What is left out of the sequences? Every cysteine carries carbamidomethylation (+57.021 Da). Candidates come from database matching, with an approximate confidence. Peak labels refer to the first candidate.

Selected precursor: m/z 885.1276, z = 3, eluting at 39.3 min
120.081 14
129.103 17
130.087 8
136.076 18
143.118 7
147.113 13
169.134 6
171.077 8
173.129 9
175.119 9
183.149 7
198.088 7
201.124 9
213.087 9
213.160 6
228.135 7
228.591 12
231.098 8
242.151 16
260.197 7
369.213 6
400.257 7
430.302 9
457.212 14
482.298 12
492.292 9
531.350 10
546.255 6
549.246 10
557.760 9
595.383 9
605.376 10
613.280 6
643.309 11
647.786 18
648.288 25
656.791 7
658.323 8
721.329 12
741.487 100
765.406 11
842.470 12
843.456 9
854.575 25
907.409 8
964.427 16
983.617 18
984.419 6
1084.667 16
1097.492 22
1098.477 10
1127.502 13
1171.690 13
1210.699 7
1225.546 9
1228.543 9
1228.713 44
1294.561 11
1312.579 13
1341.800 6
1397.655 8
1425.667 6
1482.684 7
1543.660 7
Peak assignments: 129.103: y1-H2O, 130.087: y1-NH3, 147.113: y1, 173.129: int. SL-CO, 201.124: int. SL, 213.087: int. TE-H2O, 231.098: int. TE, 242.151: b2, 260.197: y2, 369.213: int. PLTG, 430.302: y4, 482.298: int. PLTGL, 492.292: b4, 531.350: y5, 549.246: b9++, 595.383: int. PLTGLL, 605.376: b5, 613.280: b10++, 647.786: b11-H2O++, 648.288: b11-NH3++, 656.791: b11++, 741.487: y7, 765.406: b6, 854.575: y8, 983.617: y9, 1084.667: y10, 1097.492: b9, 1171.690: y11, 1210.699: y12-H2O, 1225.546: b10, 1228.713: y12, 1294.561: b11-H2O, 1312.579: b11, 1341.800: y13, 1425.667: b12, 1482.684: b13
Match: LQIHLCCGDQSLGSTEIPLTGLLK
Match probability: 99%
Molecular formula: C114H193N31O37S2
Calculated monoisotopic mass: 2652.3615 Da
Explained intensity: 67%
Bond coverage: 17 of 23
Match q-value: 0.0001
Protein: Centrosomal protein of 120 kDa (CEP120, Q8N960)
Residues: 269-292
Protein's organism: Homo sapiens
Measured neutral mass: 2652.361 Da
Order not shown by the fragments: L1-Q2, I3-H4, C7-D9, P18-L19, G21-L22

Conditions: This one is from Homo sapiens. Sample conditions: material: stress granule immunoprecipitate; genotype: FUS wild type; treatment: anti-GFP pull-down (GFP-G3BP1); stress: sodium arsenite 0.5 mM. The protein sample was treated with trypsin for digestion. Note that the data were acquired on Orbitrap Exploris 480 with HCD fragmentation.